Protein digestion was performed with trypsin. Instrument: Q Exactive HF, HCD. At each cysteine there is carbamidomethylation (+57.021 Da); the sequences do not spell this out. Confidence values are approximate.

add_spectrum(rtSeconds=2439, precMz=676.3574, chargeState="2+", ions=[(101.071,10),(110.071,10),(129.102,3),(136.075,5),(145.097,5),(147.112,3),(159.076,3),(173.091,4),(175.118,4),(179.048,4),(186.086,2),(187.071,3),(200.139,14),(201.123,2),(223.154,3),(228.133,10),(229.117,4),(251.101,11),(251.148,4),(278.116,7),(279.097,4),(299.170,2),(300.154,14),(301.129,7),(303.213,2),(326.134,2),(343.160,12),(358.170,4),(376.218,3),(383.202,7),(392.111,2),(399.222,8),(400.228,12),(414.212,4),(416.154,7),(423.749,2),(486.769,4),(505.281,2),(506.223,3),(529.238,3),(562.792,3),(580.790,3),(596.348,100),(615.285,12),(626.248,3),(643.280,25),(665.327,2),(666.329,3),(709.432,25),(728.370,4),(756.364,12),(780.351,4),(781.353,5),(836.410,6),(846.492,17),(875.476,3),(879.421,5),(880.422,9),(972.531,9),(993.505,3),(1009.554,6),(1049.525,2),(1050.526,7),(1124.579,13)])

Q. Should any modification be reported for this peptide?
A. No, nothing to report.

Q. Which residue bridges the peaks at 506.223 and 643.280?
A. Peak-to-peak difference 137.057; matches histidine (H), residue mass 137.059.

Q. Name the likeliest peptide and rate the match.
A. NIDYHIPVPGAR
Chance of being right: 0.99

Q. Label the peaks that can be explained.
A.
ion	m/z
y1	175.118
y4	400.228
y6	596.348
y7	709.432
y8	846.492
y8²⁺	423.749
y9	1009.554
y9²⁺	505.281
y10	1124.579
y10²⁺	562.792
b2	228.133
b3	343.160
b4	506.223
b5	643.280
b6	756.364
y4-NH3	383.202
b3-NH3	326.134
b5-NH3	626.248
b11-NH3²⁺	580.790
a2	200.139
a5	615.285
a6	728.370
int ID-CO	201.123
int HI-CO	223.154
int ID	229.117
int DY-CO	251.101
int HI	251.148
int DY	279.097
int YH	301.129
int YHI	414.212
int DYH	416.154
int IDYH	529.238
immonium H	110.071
immonium Y	136.075